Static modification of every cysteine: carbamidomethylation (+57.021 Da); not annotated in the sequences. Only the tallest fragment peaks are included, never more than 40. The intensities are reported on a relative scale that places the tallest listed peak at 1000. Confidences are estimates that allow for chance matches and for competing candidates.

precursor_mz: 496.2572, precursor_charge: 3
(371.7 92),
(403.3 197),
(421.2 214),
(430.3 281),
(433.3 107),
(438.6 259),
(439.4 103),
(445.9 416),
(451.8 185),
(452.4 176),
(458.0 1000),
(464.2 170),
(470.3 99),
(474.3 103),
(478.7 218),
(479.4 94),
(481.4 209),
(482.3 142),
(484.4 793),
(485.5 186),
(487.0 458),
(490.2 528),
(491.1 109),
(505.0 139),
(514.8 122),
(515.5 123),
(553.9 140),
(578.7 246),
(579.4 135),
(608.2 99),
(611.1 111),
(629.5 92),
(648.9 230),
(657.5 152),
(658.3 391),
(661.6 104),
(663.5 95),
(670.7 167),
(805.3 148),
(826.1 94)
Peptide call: DGGTHETGAKTAITK
Confidence: 90%
PTMs: none
Theoretical neutral mass: 1485.7423 Da
Error: +5.0 ppm
Share of listed intensity explained: 31%
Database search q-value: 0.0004
From protein: DNA topoisomerase 4 subunit B (parE, A0A2T5IKV5)
Protein positions: 279-293
Species: Trichococcus patagoniensis
Precursor neutral mass: 1485.750 Da
Stretches of unproven order: H5-E6, T7-K15
Fragment matches:
ion	m/z
y9²⁺	445.9
y14³⁺	458.0
precursor-H2O³⁺	490.2
y11²⁺	578.7
y12²⁺	629.5
y13²⁺	658.3

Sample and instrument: Biological source: Trichococcus patagoniensis. Digest: trypsin. The measurements used LTQ Orbitrap as the mass spectrometer and CID for fragmentation. Expect fragment mass errors of up to 0.5 m/z.